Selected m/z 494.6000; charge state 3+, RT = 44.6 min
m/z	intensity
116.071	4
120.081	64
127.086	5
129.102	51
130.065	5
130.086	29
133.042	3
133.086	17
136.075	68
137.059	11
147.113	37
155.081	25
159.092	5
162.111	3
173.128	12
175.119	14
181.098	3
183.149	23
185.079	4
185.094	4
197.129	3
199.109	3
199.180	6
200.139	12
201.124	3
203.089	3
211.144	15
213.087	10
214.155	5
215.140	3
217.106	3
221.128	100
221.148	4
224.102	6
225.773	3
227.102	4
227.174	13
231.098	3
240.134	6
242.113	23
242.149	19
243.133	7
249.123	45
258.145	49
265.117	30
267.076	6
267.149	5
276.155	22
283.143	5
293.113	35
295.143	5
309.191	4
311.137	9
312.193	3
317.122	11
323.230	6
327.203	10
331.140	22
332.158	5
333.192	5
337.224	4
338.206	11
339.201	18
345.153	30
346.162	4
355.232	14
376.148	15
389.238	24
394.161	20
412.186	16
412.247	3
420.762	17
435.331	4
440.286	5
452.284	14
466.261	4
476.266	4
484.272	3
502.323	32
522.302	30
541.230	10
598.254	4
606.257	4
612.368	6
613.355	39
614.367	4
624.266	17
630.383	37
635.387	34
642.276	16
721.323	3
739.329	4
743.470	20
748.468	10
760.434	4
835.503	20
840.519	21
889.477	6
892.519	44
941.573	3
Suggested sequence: TFYETPLQLLEK
Est. probability: 0.99
Calculated monoisotopic mass: 1480.7813 Da | Mass error: -2.1 ppm | Share of listed intensity explained: 67% | Taxon: Homo sapiens | Order not shown by the fragments: T1-F2
Matched peaks:
120.081: Imm-F
129.102: y_1-H2O
130.086: y_1-NH3
136.075: Imm-Y
147.113: y_1
181.098: int(TP-H2O)
183.149: int(PL-CO)
199.109: int(TP)
199.180: int(LL-CO)
211.144: int(PL)
213.087: int(ET-H2O)
214.155: int(LQ-CO)
215.140: int(LE-CO)
221.128: a_2
227.174: int(LL)
231.098: int(ET)
242.149: int(LQ)
243.133: int(LE)
249.123: b_2
258.145: y_2-H2O
265.117: int(YE-CO)
276.155: y_2
283.143: int(FY-CO)
293.113: int(YE)
311.137: int(FY)
312.193: int(TPL)
339.201: int(PLQ)
355.232: int(LQL)
376.148: int(YET-H2O)
389.238: y_3
394.161: int(YET)
412.186: b_3
412.247: y_7-NH3++
420.762: y_7++
452.284: int(PLQL)
484.272: int(QLLE)
502.323: y_4
541.230: b_4
612.368: y_5-H2O
613.355: y_5-NH3
624.266: b_5-H2O
630.383: y_5
642.276: b_5
721.323: b_6-H2O
739.329: b_6
743.470: y_6
840.519: y_7
941.573: y_8

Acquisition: Sample species: Homo sapiens. Peptides were fragmented with HCD.